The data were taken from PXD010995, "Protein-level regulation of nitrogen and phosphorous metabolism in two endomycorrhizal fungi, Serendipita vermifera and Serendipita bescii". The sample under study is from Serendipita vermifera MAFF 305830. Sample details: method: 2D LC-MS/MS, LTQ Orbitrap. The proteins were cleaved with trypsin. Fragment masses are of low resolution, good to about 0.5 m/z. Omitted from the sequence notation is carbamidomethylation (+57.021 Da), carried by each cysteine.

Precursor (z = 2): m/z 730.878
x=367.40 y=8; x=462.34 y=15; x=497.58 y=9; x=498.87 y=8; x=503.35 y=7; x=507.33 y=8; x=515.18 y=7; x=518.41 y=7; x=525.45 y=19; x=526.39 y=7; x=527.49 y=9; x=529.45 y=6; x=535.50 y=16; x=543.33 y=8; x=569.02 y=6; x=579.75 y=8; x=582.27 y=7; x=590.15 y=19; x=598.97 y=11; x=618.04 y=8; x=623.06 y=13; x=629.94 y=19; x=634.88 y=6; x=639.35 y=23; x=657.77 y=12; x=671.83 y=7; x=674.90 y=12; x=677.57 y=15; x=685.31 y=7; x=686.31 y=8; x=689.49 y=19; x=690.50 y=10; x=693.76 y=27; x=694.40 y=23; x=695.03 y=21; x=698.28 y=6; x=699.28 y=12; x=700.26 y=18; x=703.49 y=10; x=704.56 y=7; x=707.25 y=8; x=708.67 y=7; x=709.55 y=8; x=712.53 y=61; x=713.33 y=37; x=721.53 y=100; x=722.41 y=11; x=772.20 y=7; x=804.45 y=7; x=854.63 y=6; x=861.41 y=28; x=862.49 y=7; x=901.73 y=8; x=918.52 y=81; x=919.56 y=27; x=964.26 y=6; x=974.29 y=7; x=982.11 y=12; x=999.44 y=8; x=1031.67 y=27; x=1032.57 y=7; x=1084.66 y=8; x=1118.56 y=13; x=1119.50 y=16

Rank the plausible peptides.
#1 IAGTSLGGDVQETGR: 0.99

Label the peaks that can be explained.
462.34 -> y4; 525.45 -> b6-H2O; 526.39 -> b6-H2O isotope; 543.33 -> b6; 582.27 -> b7-H2O; 590.15 -> y5; 689.49 -> y6; 690.50 -> y6 isotope; 721.53 -> precursor-H2O²⁺; 804.45 -> y7; 861.41 -> y8; 862.49 -> y8 isotope; 918.52 -> y9; 919.56 -> y9 isotope; 999.44 -> b11; 1031.67 -> y10; 1032.57 -> y10 isotope; 1118.56 -> y11

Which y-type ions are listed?
y4, y5, y6, y7, y8, y9, y10 and y11.